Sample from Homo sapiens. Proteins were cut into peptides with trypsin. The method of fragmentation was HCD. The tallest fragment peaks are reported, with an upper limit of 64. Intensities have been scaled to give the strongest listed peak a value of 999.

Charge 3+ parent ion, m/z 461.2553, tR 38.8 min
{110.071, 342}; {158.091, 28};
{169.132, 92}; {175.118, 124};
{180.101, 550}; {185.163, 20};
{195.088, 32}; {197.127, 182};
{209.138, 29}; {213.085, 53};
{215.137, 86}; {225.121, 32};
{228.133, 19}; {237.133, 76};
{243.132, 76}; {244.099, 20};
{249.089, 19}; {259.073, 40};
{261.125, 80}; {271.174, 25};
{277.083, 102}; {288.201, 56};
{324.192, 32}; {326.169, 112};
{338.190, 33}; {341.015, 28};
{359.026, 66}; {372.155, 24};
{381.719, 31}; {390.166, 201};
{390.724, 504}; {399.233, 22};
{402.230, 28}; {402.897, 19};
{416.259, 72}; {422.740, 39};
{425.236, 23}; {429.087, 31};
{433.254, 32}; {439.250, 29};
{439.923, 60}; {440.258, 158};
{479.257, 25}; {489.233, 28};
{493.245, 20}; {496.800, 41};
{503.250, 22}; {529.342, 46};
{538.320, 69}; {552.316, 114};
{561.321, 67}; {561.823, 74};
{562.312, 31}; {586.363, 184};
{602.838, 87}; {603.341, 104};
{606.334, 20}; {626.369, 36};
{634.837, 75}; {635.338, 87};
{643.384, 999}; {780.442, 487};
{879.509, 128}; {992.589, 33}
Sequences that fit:
* LM(ox)ELVHGGLQLR | 0.99
PTMs: oxidation on M2; Calculated mass: 1380.7548 Da; Precursor error: -7.7 ppm; Bonds covered: 11 of 11; Protein's organism: Homo sapiens
Explained peaks: imm. H = 110.071 | y1-NH3 = 158.091 | y1 = 175.118 | int HG = 195.088 | b2-CH4SO = 197.127 | int VH-CO = 209.138 | int EL-CO = 215.137 | int EL-H2O = 225.121 | int GGL = 228.133 | int VH = 237.133 | int EL = 243.132 | int M(ox)E-CO = 249.089 | int M(ox)E-H2O = 259.073 | b2 = 261.125 | y2-NH3 = 271.174 | int M(ox)E = 277.083 | y2 = 288.201 | b3-CH4SO = 326.169 | b3-H2O = 372.155 | b3 = 390.166 | y7^2 = 390.724 | y3-NH3 = 399.233 | y3 = 416.259 | b4-CH4SO = 439.250 | prec-CH4SO^3 = 439.923 | y8^2 = 440.258 | int ELVH = 479.257 | int M(ox)ELV = 489.233 | y9^2 = 496.800 | b4 = 503.250 | y4 = 529.342 | b5-CH4SO = 538.320 | y10-H2O^2 = 552.316 | y10^2 = 561.321 | y10^2 isotope = 561.823 | y5 = 586.363 | y11-CH4SO^2 = 602.838 | y11-CH4SO^2 isotope = 603.341 | y11^2 = 634.837 | y11^2 isotope = 635.338 | y6 = 643.384 | y7 = 780.442 | y8 = 879.509 | y9 = 992.589